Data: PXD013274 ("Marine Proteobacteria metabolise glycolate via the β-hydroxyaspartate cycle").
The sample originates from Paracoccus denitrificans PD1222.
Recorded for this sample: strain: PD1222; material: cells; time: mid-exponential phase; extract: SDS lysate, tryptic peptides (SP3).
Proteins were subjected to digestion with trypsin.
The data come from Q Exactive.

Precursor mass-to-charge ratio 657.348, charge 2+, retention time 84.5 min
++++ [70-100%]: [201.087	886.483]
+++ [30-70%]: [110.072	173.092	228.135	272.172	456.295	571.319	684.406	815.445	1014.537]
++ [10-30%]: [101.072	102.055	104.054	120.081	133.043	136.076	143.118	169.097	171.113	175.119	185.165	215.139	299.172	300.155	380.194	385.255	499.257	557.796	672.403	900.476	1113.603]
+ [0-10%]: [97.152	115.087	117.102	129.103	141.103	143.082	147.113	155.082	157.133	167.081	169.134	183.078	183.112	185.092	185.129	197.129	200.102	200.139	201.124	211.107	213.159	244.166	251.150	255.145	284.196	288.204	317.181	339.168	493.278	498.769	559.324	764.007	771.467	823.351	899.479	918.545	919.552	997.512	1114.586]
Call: AEVQAMLDALPR (prob. 99%)
Mods: none | Formula: C56H96N16O18S | Theoretical neutral mass: 1312.6809 Da | Explained intensity: 60% | Backbone bonds with an ion: 10 of 11 | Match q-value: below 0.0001 | Precursor neutral mass: 1312.681 Da | Order not fixed by the main ion series: A1-E2
Assigned peaks:
101.072 imm. Q
102.055 imm. E
104.054 imm. M
157.133 internal AL-CO
173.092 a2
175.119 y1
183.078 b2-H2O
185.129 internal AL
200.102 internal QA
200.139 internal VQ-CO
201.087 b2
228.135 internal VQ
255.145 y2-NH3
272.172 y2
299.172 internal VQA
300.155 b3
385.255 y3
456.295 y4
498.769 y9-H2O(2+)
499.257 b5
571.319 y5
684.406 y6
815.445 y7
886.483 y8
997.512 y9-NH3
1014.537 y9
1113.603 y10